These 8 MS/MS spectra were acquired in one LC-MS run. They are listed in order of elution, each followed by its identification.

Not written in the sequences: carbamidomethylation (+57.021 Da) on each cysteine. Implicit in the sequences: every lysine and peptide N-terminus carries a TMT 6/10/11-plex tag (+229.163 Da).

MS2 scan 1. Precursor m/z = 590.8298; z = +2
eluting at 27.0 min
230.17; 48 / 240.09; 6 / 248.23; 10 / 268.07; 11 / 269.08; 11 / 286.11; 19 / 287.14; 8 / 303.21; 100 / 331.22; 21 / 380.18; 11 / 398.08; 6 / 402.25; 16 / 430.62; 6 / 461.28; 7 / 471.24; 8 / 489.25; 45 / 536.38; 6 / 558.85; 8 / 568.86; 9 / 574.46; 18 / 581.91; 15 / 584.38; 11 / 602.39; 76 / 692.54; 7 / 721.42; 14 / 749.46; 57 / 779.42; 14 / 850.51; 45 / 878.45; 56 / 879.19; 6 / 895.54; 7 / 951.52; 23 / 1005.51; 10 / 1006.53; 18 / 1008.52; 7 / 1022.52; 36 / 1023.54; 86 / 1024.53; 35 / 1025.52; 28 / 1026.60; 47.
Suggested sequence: TASLFEQR
Assignment confidence: almost certain, 99%
Not ruled out: none
Elemental formula: C49[13C]4H86N13[15N]O16
Calculated monoisotopic mass: 1179.6451 Da
Mass error: -0.0 ppm
Marked peaks:
286.11	y2-NH3
303.21	y2 or a1
331.22	b1
402.25	b2
461.28	a3
471.24	b3-H2O
489.25	b3
581.91	p-H2O++
584.38	b4-H2O
602.39	b4
692.54	y5
721.42	a5
749.46	b5
779.42	y6
850.51	y7
878.45	b6
1006.53	b7

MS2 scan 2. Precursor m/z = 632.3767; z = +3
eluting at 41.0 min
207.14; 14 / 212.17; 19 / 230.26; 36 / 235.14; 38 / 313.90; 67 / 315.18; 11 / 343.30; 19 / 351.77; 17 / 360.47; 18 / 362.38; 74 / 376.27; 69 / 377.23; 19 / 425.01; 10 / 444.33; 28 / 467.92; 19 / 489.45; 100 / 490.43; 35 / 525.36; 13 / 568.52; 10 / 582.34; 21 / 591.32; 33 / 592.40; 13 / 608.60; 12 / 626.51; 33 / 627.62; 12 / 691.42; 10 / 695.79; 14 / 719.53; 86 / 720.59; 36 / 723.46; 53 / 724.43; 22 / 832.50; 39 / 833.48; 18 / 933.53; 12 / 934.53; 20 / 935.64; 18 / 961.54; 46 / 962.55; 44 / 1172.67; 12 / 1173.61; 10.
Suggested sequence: LTFQLEPNPHIK
Assignment confidence: almost certain, 99%
Not ruled out: none
Elemental formula: C83[13C]8H145N19[15N]2O22
Calculated monoisotopic mass: 1894.1082 Da
Mass error: +0.0 ppm
Marked peaks:
313.90	y3++
315.18	a1
343.30	b1
360.47	b4++
362.38	y4++
376.27	y1
377.23	y1 isotope
444.33	b2
467.92	y6++
489.45	y2
490.43	y2 isotope
591.32	b3
592.40	b3 isotope
691.42	a4
719.53	b4
720.59	b4 isotope
723.46	y4
724.43	y4 isotope
832.50	b5
833.48	b5 isotope
934.53	y6
961.54	b6
1172.67	b8
1173.61	b8 isotope

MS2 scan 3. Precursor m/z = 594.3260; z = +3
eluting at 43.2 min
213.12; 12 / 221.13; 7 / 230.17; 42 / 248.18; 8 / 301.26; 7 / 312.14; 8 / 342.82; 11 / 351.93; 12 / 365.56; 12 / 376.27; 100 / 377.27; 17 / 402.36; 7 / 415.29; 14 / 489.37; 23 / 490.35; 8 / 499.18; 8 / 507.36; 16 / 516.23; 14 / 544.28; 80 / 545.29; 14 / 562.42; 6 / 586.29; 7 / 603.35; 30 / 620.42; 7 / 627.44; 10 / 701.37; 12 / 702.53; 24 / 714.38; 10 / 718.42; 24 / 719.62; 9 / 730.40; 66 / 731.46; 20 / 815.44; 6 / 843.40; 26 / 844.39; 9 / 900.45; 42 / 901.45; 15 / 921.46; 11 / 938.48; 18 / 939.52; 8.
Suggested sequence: ANEWLGYDNIK
Assignment confidence: almost certain, 99%
Not ruled out: none
Elemental formula: C76[13C]8H127N17[15N]2O23
Calculated monoisotopic mass: 1779.9561 Da
Mass error: +0.0 ppm
Marked peaks:
301.26	b1
376.27	y1
377.27	y1 isotope
415.29	b2
489.37	y2
490.35	y2 isotope
516.23	a3
544.28	b3
545.29	b3 isotope
586.29	y3-NH3
603.35	y3
701.37	y4-NH3
718.42	y4
730.40	b4
731.46	b4 isotope
815.44	a5
843.40	b5
844.39	b5 isotope
900.45	b6
901.45	b6 isotope
921.46	y6-NH3
938.48	y6
939.52	y6 isotope

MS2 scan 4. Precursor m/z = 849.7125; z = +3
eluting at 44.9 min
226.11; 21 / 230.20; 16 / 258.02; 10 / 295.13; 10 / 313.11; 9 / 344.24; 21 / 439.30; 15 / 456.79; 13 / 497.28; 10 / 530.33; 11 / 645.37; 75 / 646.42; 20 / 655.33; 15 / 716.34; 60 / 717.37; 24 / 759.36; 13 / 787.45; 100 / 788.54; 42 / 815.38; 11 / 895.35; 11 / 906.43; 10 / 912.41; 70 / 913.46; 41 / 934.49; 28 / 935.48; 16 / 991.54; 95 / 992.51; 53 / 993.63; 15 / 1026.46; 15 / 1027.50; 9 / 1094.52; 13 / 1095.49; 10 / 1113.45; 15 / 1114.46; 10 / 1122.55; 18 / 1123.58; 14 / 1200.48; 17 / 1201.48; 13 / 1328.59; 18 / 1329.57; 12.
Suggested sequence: NWDAAFGMPGASSNPCSETYR
Assignment confidence: almost certain, 99%
Not ruled out: none
Elemental formula: C106[13C]4H160N29[15N]O36S2
Calculated monoisotopic mass: 2546.1157 Da
Mass error: -0.0 ppm
Marked peaks:
344.24	b1
439.30	y3
456.79	y7++
530.33	b2
645.37	b3
646.42	b3 isotope
655.33	y5
716.34	b4
717.37	b4 isotope
787.45	b5
788.54	b5 isotope
815.38	y6
895.35	y7-NH3
912.41	y7
913.46	y7 isotope
934.49	b6
935.48	b6 isotope
991.54	b7
992.51	b7 isotope
1026.46	y8
1027.50	y8 isotope
1094.52	a8
1113.45	y9
1114.46	y9 isotope
1122.55	b8
1123.58	b8 isotope
1200.48	y10
1201.48	y10 isotope
1328.59	y12
1329.57	y12 isotope

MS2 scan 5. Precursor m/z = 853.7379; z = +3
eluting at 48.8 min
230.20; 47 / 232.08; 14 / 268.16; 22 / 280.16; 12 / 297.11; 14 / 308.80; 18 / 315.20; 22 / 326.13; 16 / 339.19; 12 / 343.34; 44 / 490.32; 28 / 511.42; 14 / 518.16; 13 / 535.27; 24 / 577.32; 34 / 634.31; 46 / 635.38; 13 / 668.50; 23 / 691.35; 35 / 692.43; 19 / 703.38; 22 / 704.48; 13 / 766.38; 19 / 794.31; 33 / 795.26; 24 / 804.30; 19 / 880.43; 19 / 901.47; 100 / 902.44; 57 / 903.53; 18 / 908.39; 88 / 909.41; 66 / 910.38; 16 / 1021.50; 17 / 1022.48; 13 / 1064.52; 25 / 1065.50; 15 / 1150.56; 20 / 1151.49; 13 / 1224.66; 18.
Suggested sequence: IFSGCNIENACYPLGVCAER
Assignment confidence: almost certain, 99%
Not ruled out: none
Elemental formula: C106[13C]4H172N29[15N]O34S3
Calculated monoisotopic mass: 2558.1919 Da
Mass error: -0.0 ppm
Marked peaks:
268.16	y4++
315.20	a1
343.34	b1
490.32	b2
511.42	b7++
518.16	y4-NH3
535.27	y4
577.32	b3
634.31	y5
635.38	y5 isotope
668.50	b10++
691.35	y6
692.43	y6 isotope
766.38	a5
794.31	b5
804.30	y7
880.43	a6
901.47	y8
902.44	y8 isotope
908.39	b6
1021.50	b7
1022.48	b7 isotope
1064.52	y9
1065.50	y9 isotope
1150.56	b8
1151.49	b8 isotope
1224.66	y10

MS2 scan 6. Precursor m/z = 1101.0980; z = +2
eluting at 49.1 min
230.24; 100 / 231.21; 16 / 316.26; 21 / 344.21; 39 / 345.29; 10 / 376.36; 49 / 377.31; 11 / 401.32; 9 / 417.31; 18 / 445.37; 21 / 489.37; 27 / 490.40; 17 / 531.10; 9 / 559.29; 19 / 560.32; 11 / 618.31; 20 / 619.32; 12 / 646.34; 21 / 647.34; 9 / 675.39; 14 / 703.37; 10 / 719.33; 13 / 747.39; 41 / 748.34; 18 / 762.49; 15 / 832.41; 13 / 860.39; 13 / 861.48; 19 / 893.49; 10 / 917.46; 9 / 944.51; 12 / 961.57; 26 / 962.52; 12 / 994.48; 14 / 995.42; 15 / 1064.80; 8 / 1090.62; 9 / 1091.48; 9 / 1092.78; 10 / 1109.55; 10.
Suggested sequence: NTNSTLTFVTMSGELK
Assignment confidence: almost certain, 99%
Not ruled out: none
Elemental formula: C90[13C]8H163N21[15N]2O31S
Calculated monoisotopic mass: 2200.1815 Da
Mass error: -0.0 ppm
Marked peaks:
316.26	a1
344.21	b1
376.36	y1
377.31	y1 isotope
417.31	a2
445.37	b2
489.37	y2
559.29	b3
618.31	a4 or y3
646.34	b4
647.34	b4 isotope
675.39	y4
747.39	b5
748.34	b5 isotope
762.49	y5
832.41	a6
860.39	b6
893.49	y6
944.51	b7-NH3
961.57	b7
962.52	b7 isotope
994.48	y7
1090.62	b8-H2O

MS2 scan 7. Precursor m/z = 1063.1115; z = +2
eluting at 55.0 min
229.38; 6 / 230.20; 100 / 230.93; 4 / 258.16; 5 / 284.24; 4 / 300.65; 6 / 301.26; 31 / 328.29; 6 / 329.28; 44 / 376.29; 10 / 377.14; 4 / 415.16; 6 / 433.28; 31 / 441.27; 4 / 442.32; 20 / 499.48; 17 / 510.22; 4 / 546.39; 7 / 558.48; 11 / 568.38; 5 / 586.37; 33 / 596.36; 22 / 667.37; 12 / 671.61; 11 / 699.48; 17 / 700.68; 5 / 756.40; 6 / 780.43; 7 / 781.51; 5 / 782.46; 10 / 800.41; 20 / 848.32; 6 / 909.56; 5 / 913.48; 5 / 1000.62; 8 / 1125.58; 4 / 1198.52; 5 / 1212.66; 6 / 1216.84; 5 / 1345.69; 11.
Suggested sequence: VLGSLTLSSEELAYGK
Assignment confidence: almost certain, 99%
Not ruled out: none
Elemental formula: C90[13C]8H163N19[15N]2O30
Calculated monoisotopic mass: 2124.2084 Da
Mass error: +0.0 ppm
Marked peaks:
301.26	a1
329.28	b1
376.29	y1
433.28	y2
442.32	b2
499.48	b3
558.48	a4
568.38	b4-H2O
586.37	b4
596.36	y3
667.37	y4
699.48	b5
780.43	y5
782.46	b6-H2O
800.41	b6
909.56	y6
913.48	b7
1000.62	b8
1125.58	y8
1212.66	y9
1216.84	b10
1345.69	b11

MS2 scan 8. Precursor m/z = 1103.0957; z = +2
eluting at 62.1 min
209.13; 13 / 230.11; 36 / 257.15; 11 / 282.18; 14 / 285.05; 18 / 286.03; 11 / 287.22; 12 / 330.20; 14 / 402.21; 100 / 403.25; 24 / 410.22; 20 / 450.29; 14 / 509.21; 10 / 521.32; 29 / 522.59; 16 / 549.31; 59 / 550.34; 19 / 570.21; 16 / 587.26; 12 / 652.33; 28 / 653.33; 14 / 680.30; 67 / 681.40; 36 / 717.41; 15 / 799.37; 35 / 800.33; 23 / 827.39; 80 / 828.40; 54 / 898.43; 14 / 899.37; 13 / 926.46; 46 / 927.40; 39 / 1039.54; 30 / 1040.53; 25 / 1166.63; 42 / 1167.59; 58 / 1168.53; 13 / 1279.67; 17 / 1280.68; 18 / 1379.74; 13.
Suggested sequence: GDFMFVIPALQVAHFQR
Assignment confidence: almost certain, 99%
Not ruled out: none
Elemental formula: C101[13C]4H158N25[15N]O24S
Calculated monoisotopic mass: 2204.1768 Da
Mass error: +0.0 ppm
Marked peaks:
287.22	b1
402.21	b2
403.25	b2 isotope
450.29	y3
521.32	a3
549.31	b3
550.34	b3 isotope
570.21	y4-NH3
587.26	y4
652.33	a4
680.30	b4
681.40	b4 isotope
799.37	a5
827.39	b5
828.40	b5 isotope
898.43	a6
926.46	b6
1039.54	b7
1040.53	b7 isotope
1166.63	y10
1279.67	y11

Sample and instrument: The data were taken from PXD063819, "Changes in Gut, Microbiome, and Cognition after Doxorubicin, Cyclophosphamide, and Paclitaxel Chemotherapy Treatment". Sampled organism(s): Mus musculus. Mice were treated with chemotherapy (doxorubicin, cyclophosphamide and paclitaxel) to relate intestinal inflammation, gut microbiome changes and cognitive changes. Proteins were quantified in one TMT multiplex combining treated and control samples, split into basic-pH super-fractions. Peptides were generated by digestion with trypsin. The mass spectrometer was Orbitrap Eclipse. MS2 resolution: low (0.5 m/z tolerance).